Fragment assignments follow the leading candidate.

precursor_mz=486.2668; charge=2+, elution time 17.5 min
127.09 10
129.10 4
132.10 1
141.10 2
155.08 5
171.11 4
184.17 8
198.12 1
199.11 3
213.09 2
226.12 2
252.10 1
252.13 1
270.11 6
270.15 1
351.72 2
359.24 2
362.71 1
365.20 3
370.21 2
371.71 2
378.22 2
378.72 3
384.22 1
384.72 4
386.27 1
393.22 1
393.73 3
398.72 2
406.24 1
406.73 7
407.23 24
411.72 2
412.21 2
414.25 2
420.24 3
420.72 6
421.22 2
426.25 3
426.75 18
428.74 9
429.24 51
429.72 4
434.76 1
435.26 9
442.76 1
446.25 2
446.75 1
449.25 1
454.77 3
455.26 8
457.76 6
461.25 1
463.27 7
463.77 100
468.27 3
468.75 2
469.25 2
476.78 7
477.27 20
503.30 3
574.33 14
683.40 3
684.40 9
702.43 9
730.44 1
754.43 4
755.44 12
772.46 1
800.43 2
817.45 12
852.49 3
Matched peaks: 132.10 (y1 +L), 503.30 (y4 +RSQ), 574.33 (y5 +A), 702.43 (y6 +K), 351.72 (y6 2+), 817.45 (y7 +D), 457.76 (y8 2+ +P), 155.08 (b2 +GP), 270.11 (b3 +D), 469.25 (b5 +KA), 420.72 (b8 2+ +RSQ), 800.43 (y7-NH3), 449.25 (y8-NH3 2+), 252.10 (b3-H2O), 226.12 (b5-H2O 2+), 412.21 (b8-NH3 2+), 127.09 (a2)
Top candidate: GPDKARSQL
Estimated confidence: 0.99
PTMs: none; Theoretical neutral mass: 970.5196 Da; Precursor mass error: -0.6 ppm; Bonds covered: 6 of 8; Organism: Homo sapiens

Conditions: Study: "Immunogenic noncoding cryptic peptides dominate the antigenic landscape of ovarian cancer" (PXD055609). Origin (species): Homo sapiens. Experimental condition: clinical group: metastatic ovarian cancer; extract: HLA class I immunopeptidome. Note that the peptides were measured with no protease digestion. Acquired on Orbitrap Eclipse with HCD.